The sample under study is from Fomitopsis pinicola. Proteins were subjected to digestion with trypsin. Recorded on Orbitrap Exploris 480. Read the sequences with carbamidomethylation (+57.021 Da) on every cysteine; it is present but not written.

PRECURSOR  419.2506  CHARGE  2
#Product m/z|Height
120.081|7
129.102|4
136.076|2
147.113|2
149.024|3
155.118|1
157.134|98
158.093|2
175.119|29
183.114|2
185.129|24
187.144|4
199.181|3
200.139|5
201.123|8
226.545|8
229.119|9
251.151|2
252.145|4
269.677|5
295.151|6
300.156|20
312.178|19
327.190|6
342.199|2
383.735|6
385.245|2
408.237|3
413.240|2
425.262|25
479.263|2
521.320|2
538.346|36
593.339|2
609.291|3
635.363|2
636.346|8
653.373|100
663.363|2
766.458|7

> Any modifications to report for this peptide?
No, nothing to report.

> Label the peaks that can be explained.
mz,ion
175.119,y1 +R
312.178,y2 +H
425.262,y3 +L
538.346,y4 +L
269.677,y4++
653.373,y5 +D
327.190,y5++
766.458,y6 +L
383.735,y6++
185.129,b2 +AL
300.156,b3 +D
413.240,b4 +L
158.093,y1-NH3
295.151,y2-NH3
408.237,y3-NH3
521.320,y4-NH3
635.363,y5-H2O
636.346,y5-NH3
157.134,a2
385.245,a4
201.123,LD-CO internal
229.119,LD internal
251.151,LH internal
479.263,DLLH internal

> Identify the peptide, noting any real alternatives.
ALDLLHR
Estimated confidence: 99%
Alternative assignments: none found

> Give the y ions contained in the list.
y1, y2, y3, y4, y5 and y6.